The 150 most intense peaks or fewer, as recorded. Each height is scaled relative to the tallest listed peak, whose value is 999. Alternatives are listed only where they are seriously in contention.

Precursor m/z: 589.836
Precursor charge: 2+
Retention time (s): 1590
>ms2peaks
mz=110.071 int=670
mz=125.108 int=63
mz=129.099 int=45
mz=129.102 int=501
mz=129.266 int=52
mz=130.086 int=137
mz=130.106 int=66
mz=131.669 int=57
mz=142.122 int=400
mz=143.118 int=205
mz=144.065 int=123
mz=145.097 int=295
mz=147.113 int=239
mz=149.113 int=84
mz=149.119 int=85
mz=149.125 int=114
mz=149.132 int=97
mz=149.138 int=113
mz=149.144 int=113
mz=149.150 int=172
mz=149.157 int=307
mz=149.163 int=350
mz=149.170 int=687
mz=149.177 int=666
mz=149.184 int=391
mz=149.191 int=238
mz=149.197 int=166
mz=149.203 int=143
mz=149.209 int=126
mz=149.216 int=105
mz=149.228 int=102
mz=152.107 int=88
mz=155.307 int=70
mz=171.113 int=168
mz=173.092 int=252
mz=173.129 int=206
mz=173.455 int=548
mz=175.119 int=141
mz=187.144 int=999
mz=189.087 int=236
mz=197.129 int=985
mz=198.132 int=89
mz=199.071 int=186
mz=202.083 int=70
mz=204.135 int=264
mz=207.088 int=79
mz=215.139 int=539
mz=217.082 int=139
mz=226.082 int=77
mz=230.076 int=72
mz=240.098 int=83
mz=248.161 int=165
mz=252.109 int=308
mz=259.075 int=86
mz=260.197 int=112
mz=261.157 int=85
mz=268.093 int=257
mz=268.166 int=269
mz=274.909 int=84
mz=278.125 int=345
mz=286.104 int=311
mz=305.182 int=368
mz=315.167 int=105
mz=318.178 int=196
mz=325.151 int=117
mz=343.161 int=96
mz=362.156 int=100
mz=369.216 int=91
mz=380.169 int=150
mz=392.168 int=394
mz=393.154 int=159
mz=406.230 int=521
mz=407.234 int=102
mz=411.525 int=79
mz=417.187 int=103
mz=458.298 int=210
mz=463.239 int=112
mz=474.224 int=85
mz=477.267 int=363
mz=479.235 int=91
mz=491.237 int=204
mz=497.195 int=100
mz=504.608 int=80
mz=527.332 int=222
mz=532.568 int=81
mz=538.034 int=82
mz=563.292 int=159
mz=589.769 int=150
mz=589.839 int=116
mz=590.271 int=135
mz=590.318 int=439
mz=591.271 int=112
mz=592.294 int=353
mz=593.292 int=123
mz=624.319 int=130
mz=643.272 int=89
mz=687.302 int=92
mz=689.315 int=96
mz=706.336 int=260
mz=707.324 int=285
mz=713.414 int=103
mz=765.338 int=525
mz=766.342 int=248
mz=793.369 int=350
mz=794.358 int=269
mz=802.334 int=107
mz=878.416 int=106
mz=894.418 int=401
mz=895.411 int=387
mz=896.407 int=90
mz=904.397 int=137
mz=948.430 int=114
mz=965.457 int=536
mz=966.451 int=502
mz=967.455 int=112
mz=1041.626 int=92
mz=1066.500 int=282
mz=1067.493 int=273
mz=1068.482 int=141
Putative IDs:
#1 HNQVNKPTLK [strong]
Calculated mass: 1177.6568 Da | Matched intensity: 10% | Cleavages seen: 6 of 9 | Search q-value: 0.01 | Precursor neutral mass: 1177.657 Da | Order not fixed by the main ion series: H1-N2, N5-K6, P7-T8
Fragment ions:
110.071: immonium H
129.102: y1-H2O
130.086: y1-NH3
130.106: y1-H2O isotope
147.113: y1
252.109: b2
260.197: y2
362.156: b3-H2O
380.169: b3
458.298: y4
479.235: b4
589.839: precursor 2+
Another precursor seems to contribute: ITATSNDATTGK [z=2] - y2 204.135, b2 215.139, y3 305.182, y4 406.230, y5 477.267, y6 592.294, y7 706.336, y8 793.369, y9 894.418, y10 965.457, y11 1066.500

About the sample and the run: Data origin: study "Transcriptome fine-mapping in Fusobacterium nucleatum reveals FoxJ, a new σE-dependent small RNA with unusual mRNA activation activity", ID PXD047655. Sampled organism(s): Fusobacterium nucleatum subsp. nucleatum ATCC 23726. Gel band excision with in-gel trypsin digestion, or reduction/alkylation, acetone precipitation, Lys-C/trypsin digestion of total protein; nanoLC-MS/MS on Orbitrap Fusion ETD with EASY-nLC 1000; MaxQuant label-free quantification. Recorded for this sample: strain: ATCC 23726; material: cells; genome: NZ_CP028109.1. The proteins had been digested by trypsin. Acquired on Orbitrap Fusion with HCD.